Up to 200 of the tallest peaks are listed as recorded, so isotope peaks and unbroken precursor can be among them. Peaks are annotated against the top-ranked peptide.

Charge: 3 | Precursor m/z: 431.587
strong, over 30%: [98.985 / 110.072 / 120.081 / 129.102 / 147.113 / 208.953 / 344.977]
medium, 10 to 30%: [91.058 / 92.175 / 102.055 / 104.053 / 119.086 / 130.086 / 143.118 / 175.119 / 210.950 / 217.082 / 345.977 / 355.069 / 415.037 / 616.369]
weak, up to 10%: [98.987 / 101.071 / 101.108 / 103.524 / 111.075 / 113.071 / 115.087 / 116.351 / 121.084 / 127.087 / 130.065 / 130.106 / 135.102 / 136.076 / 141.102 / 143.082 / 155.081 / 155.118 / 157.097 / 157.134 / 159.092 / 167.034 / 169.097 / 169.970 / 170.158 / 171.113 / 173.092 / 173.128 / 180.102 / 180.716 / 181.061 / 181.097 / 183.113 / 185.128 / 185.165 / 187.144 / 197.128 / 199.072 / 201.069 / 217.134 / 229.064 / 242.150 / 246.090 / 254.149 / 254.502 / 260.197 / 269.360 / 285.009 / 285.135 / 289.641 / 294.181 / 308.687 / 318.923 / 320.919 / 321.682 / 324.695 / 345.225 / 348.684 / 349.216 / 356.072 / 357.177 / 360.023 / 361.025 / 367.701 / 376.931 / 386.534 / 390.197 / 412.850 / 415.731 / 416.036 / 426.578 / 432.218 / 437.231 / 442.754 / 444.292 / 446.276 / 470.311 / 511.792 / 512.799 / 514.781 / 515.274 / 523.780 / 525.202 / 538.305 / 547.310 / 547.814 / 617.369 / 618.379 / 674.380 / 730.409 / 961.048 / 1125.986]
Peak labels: y1 147.113, y2 260.197, y3 446.276, y8++ 511.792, y9++ 547.310, b7++ 367.701, y1-H2O 129.102, y1-NH3 130.086, y9-H2O++ 538.305, b2-NH3 183.113, b3-NH3 254.149, b3-H2O++ 127.087, b8-NH3++ 415.731, a1 101.108, Imm-Q 101.071, Imm-H 110.072, Imm-W 159.092, Imm-H isotope 111.075, y1-H2O isotope 130.106, y9++ isotope 547.814
Match: KAAPTQHLWIK
Probability: 99%
Modified residues: none | Bond coverage: 6 of 10 | Protein: Acyl-CoA thioesterase 2 (tesB, B6EH71) | Position in protein: 173-183 | Order not fixed by the main ion series: K1-A2, P4-H7

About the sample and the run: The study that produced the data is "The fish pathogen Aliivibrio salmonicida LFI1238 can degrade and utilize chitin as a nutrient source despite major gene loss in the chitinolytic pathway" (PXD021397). The sample under study is from Aliivibrio salmonicida LFI1238. Cultures in minimal medium with 1% beta-chitin harvested at mid-exponential phase; supernatant, pellet and chitin-bound fractions; BugBuster lysis, TCA precipitation, short SDS-gel cleanup, in-gel trypsin digestion, C18 ZipTip; label-free LC-MS/MS on Q Exactive. Experimental condition: strain: LFI1238; medium: minimal medium with 1% beta-chitin as sole carbon source; time: mid-exponential phase. Digested with trypsin. Fragmentation was carried out by HCD, with Q Exactive as the instrument.